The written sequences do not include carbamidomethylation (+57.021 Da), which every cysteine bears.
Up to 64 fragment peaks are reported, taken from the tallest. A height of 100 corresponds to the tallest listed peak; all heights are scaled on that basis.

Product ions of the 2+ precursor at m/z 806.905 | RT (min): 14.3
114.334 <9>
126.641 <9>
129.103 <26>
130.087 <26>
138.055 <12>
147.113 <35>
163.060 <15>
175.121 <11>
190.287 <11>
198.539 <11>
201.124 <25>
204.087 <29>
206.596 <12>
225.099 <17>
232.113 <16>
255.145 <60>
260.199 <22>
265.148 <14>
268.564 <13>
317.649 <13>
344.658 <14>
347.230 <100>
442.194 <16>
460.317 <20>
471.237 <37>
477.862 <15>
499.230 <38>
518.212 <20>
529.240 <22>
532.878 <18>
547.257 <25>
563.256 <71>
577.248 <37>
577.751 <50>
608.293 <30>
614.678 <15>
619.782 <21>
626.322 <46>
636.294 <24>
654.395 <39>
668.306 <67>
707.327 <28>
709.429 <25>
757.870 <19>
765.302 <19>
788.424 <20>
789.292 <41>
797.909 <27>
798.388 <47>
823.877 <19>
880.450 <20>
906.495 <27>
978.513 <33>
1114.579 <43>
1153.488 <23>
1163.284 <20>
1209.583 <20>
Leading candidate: VFDHHAHDGHISLK [near certain, 99%]
Chemical formula: C72H105N23O20; Theoretical neutral mass: 1611.7906 Da; Share of listed intensity explained: 53%; Backbone bonds with an ion: 9 of 13; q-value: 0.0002; Order taken from the database: V1-D3, H7-D8, G9-H10
Ion assignments: 147.113 y1, 260.199 y2, 347.230 y3, 460.317 y4, 654.395 y6, 906.495 y8, 1114.579 y10, 626.322 y11(2+), 499.230 b4, 636.294 b5, 707.327 b6, 1153.488 b10, 577.248 b10(2+), 129.103 y1-H2O, 130.087 y1-NH3, 668.306 b12-H2O(2+), 471.237 a4, 608.293 a5, 797.909 p-H2O(2+), 798.388 p-NH3(2+), 201.124 int IS, 577.751 b10(2+) iso1

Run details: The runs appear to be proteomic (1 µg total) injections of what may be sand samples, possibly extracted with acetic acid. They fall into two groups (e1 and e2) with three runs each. Proteolysis: trypsin. Fragmented using HCD.